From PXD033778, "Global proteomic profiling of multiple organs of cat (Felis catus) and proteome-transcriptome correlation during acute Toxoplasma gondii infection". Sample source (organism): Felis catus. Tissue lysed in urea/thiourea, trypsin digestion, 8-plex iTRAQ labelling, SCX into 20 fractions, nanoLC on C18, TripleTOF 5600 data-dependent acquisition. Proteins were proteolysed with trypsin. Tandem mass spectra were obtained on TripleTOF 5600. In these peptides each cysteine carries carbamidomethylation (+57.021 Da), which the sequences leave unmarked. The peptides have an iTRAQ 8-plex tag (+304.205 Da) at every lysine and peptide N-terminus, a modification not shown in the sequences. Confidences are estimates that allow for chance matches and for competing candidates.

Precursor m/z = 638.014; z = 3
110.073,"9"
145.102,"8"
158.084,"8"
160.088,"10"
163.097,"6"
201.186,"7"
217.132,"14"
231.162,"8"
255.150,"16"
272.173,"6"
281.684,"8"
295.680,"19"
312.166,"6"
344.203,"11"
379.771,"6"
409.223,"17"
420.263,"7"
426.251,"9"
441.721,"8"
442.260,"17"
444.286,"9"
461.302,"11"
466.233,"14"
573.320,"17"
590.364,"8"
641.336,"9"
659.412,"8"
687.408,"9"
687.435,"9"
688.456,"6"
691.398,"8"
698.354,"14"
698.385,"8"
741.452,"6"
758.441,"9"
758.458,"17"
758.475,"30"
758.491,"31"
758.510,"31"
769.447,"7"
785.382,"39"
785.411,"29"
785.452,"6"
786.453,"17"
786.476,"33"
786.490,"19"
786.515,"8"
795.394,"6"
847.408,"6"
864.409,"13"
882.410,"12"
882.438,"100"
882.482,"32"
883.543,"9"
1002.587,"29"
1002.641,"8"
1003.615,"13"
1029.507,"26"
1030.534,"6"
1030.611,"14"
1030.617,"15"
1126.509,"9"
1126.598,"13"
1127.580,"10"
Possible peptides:
1) REPVPFPSGSAGPGPR, probability 0.99
Modifications: only the fixed ones
Calculated mass: 1911.0269 Da
Intensity explained: 42%
Bond coverage: 11 of 15
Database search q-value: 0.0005
Order not fixed by the main ion series: S10-G12, P13-G14, P15-R16
Explained peaks: 231.162 b1^2 | 272.173 y2 | 295.680 b2^2 | 312.166 y3-NH3 | 344.203 b3^2 | 409.223 y4-NH3 | 426.251 y4 | 441.721 y10^2 | 466.233 y5-NH3 | 573.320 b2-NH3 | 590.364 b2 | 641.336 y7 | 659.412 a3 | 687.408 b3 | 698.354 y8 | 769.447 b4-NH3 | 785.382 y9 | 786.476 b4 | 882.438 y10 | 883.543 b5 | 1029.507 y11 | 1030.611 b6